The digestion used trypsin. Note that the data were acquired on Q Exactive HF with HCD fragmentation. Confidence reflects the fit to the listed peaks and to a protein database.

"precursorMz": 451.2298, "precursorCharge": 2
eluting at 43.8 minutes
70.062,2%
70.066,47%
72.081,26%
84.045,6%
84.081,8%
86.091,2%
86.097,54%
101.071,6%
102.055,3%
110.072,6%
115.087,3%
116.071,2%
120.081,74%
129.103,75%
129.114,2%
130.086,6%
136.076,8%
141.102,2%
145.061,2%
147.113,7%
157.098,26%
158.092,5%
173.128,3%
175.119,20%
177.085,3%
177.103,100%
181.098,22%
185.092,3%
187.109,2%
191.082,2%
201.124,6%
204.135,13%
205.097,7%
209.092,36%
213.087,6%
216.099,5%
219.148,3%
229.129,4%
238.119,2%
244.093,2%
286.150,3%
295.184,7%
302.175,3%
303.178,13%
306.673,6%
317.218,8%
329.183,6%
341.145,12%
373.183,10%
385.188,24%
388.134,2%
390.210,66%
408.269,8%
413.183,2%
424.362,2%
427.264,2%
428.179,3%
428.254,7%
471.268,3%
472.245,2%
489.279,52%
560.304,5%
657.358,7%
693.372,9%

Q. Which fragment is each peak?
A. 177.10: int. GF-CO; 120.08: imm F; 390.21: y_4; 489.28: y_5; 70.07: imm P; 209.09: b_2; 72.08: imm V; 385.19: a_4; 181.10: a_2; 175.12: y_1; 303.18: y_3; 373.18: y_4-NH3; 693.37: y_7; 205.10: int. GF; 84.05: a_1; 101.07: imm Q; 158.09: y_1-NH3; 216.10: int. SGA; 229.13: y_2-NH3; 286.15: y_3-NH3; 471.27: y_5-H2O; 129.11: imm R; 413.18: b_4; 238.12: a_3; 187.11: int. VS; 145.06: int. SG; 191.08: b_2-H2O

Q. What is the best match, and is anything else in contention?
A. (pyro)-QPGFVSGAR
Posterior probability: 99%